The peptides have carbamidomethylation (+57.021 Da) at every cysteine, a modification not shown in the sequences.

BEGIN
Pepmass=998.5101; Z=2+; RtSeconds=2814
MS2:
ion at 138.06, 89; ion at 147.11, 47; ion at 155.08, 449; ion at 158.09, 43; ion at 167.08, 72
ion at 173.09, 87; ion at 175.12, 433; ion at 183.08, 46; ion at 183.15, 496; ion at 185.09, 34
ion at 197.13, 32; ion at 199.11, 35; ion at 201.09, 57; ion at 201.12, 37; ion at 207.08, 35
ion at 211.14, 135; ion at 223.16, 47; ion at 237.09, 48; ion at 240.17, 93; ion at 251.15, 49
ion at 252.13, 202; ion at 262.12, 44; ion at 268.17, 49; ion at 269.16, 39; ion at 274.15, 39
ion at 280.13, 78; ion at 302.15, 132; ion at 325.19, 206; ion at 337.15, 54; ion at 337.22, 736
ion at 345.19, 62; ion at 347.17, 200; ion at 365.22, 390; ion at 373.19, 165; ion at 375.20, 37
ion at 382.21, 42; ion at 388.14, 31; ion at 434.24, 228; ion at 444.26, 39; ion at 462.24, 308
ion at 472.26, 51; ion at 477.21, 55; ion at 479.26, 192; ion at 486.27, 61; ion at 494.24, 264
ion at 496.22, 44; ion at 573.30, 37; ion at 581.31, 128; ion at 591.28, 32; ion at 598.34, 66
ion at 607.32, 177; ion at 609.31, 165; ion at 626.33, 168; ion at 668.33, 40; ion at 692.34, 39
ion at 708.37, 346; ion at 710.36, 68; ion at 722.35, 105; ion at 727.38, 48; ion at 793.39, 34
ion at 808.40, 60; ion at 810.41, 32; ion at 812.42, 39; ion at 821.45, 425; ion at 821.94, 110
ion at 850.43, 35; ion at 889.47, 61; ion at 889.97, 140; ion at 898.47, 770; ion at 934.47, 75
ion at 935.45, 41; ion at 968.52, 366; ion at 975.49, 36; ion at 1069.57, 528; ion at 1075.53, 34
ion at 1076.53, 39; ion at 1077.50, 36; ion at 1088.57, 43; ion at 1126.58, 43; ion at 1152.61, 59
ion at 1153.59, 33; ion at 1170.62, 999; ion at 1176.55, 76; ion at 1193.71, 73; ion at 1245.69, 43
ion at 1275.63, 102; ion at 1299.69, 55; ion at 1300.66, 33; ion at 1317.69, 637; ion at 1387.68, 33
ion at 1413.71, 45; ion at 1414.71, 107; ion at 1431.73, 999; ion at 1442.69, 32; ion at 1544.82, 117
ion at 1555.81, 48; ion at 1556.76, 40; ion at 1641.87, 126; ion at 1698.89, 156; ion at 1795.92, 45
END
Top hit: EAPGPINFTTFLTLFGDR
Conf.: 0.99
Formula: C93H138N22O27; Precursor error: -2.3 ppm; Matched intensity: 69%; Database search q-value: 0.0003; From protein: EF-hand domain-containing protein (M513_06281, A0A085NR54); Position in protein: 74-91; Protein's organism: Trichuris suis; Order not shown by the fragments: E1-A2, G16-D17
Fragment matches: 155.08 [internal-PG], 158.09 [y(1)-17], 173.09 [a(2)], 175.12 [y(1)], 183.08 [b(2)-18], 183.15 [internal-PI-28], 201.09 [b(2)], 211.14 [internal-PI], 252.13 [internal-PGP], 262.12 [internal-NF], 268.17 [internal-GPI], 280.13 [b(3)-18], 325.19 [internal-PIN], 337.15 [b(4)-18], 347.17 [y(3)], 365.22 [internal-PGPI], 375.20 [internal-INF], 382.21 [internal-GPIN], 477.21 [y(4)-17], 479.26 [internal-PGPIN], 494.24 [y(4)], 607.32 [y(5)], 626.33 [internal-PGPINF], 708.37 [y(6)], 808.40 [b(8)-18], 812.42 [y(14)-18^2+], 821.45 [y(7)], 889.47 [y(16)-18^2+], 889.97 [y(16)-17^2+], 898.47 [y(16)^2+], 968.52 [y(8)], 1069.57 [y(9)], 1152.61 [y(10)-18], 1153.59 [y(10)-17], 1170.62 [y(10)], 1300.66 [y(11)-17], 1317.69 [y(11)], 1413.71 [y(12)-18], 1414.71 [y(12)-17], 1431.73 [y(12)], 1544.82 [y(13)], 1641.87 [y(14)], 1698.89 [y(15)]

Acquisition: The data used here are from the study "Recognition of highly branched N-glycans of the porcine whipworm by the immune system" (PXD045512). The sample material stems from Trichuris suis. enzyme=trypsin. Data acquired on Q Exactive.